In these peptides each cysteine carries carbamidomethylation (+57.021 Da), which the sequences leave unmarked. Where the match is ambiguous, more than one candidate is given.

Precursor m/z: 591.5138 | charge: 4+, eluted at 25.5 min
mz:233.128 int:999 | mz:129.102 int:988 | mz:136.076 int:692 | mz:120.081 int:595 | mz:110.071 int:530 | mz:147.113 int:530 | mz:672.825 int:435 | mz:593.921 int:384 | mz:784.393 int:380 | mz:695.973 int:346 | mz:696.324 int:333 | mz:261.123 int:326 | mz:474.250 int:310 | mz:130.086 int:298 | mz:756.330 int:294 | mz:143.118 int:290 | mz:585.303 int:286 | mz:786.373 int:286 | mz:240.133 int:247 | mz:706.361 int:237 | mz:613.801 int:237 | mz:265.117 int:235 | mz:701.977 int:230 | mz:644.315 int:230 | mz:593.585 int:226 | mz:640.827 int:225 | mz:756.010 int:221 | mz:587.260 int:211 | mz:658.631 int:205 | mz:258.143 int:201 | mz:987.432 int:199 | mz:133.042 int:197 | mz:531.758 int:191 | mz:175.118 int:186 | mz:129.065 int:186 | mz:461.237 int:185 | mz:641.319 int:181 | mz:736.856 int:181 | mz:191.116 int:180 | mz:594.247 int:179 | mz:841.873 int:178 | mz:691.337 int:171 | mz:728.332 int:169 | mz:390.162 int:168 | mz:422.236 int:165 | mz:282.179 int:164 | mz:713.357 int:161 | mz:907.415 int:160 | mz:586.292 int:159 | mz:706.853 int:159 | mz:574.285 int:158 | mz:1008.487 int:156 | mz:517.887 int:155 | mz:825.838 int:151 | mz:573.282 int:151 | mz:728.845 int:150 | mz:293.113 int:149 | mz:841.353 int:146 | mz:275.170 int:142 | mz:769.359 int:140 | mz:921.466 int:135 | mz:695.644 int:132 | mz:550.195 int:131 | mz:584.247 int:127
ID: PYECNQCGKAFSHAQYFQK - near certain, 99%
Mods: only the fixed ones | Monoisotopic mass: 2362.0259 Da | Share of listed intensity explained: 63% | Bonds covered: 15 of 18 | Observed mass: 2362.026 Da
Assignments: 110.071 imm H | 120.081 imm F | 129.102 y1-H2O | 130.086 y1-NH3 | 133.042 imm C(cam) | 136.076 imm Y | 147.113 y1 | 233.128 a2 | 258.143 y2-NH3 | 261.123 b2 | 265.117 internal YE-CO | 275.170 y2 | 293.113 internal YE | 390.162 b3 | 422.236 y3 | 461.237 y7++ | 550.195 b4 | 585.303 y4 | 587.260 parent-NH3++++ | 593.585 b15+++ | 593.921 b15+++ 13C | 613.801 y10++ | 658.631 y16+++ | 696.324 y5-NH3 | 706.361 y12++ | 713.357 y5 | 756.010 y18+++ | 784.393 y6 | 786.373 y13++ | 825.838 b14++ | 907.415 y15++ | 921.466 y7 | 987.432 y16++ | 1008.487 y8

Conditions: Sample conditions: run type: standard. Fragmented by HCD. Origin: chemical peptide synthesis.